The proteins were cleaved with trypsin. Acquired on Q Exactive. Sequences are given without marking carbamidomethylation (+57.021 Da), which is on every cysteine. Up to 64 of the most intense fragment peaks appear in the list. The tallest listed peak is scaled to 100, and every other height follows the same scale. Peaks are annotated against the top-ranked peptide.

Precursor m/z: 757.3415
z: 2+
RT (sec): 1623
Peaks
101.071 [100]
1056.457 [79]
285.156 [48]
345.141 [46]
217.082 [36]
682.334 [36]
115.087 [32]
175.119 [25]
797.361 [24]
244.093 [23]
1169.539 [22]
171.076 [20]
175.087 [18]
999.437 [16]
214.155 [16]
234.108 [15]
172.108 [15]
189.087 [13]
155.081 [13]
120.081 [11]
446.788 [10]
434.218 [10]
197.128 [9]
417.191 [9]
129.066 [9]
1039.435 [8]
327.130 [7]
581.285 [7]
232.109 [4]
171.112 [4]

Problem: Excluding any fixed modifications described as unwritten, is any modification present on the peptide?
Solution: Yes; oxidation on W6.

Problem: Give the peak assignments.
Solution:
175.119,y1 +R
434.218,y3 +CV
581.285,y4 +F
682.334,y5 +T
797.361,y6 +D
999.437,y7 +W(+15.99)
1056.457,y8 +G
1169.539,y9 +I
217.082,b2 +TD
345.141,b3 +Q
417.191,y3-NH3
1039.435,y8-NH3
327.130,b3-H2O
189.087,a2
171.112,int IG
244.093,int DQ
101.071,immonium Q
120.081,immonium F

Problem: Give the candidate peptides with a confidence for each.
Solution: {"TDQIGW(+15.99)DTFCVR": 0.90}

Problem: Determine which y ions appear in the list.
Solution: y1, y3, y4, y5, y6, y7, y8 and y9.

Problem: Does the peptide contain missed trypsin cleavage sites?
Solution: None present.

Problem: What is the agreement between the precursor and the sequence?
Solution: The theoretical m/z is 757.3406, which gives an error of +1.1 ppm.